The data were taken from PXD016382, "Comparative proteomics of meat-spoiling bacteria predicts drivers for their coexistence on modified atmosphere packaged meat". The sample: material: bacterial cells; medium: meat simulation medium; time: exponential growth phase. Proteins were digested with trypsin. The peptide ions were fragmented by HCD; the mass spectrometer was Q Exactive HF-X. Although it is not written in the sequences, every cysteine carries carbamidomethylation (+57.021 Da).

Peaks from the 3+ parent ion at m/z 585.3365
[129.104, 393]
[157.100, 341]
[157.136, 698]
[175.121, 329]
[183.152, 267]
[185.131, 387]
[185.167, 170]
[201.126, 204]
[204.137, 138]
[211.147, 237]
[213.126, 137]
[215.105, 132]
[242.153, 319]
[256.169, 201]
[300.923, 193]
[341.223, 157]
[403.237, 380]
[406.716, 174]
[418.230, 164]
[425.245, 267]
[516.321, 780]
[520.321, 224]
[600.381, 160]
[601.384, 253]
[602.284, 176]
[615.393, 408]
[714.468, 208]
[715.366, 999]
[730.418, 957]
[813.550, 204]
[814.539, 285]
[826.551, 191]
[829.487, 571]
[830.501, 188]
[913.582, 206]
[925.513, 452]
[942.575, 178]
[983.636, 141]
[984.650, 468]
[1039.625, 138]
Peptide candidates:
1. KDAETGLPLVDVILDR: 99%
Explained intensity: 53%
Backbone bonds with an ion: 9 of 15
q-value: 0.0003
Protein: 6-phosphogluconate dehydrogenase, decarboxylating (gndA, A0A1D2LDY5)
Location: 242-257
Neutral mass: 1752.988 Da
Stretches of unproven order: K1-G6, L14-D15
Peak identities:
[129.104, 393] none
[157.100, 341] none
[157.136, 698] none
[175.121, 329] y1
[183.152, 267] int LP-CO
[185.131, 387] none
[185.167, 170] none
[201.126, 204] none
[204.137, 138] none
[211.147, 237] int LP
[213.126, 137] none
[215.105, 132] int VD
[242.153, 319] none
[256.169, 201] none
[300.923, 193] none
[341.223, 157] none
[403.237, 380] y3
[406.716, 174] b8(2+)
[418.230, 164] none
[425.245, 267] int PLVD
[516.321, 780] y4
[520.321, 224] y9(2+)
[600.381, 160] none
[601.384, 253] none
[602.284, 176] b6
[615.393, 408] y5
[714.468, 208] none
[715.366, 999] b7
[730.418, 957] y6
[813.550, 204] none
[814.539, 285] none
[826.551, 191] none
[829.487, 571] y7
[830.501, 188] none
[913.582, 206] none
[925.513, 452] b9
[942.575, 178] y8
[983.636, 141] none
[984.650, 468] none
[1039.625, 138] y9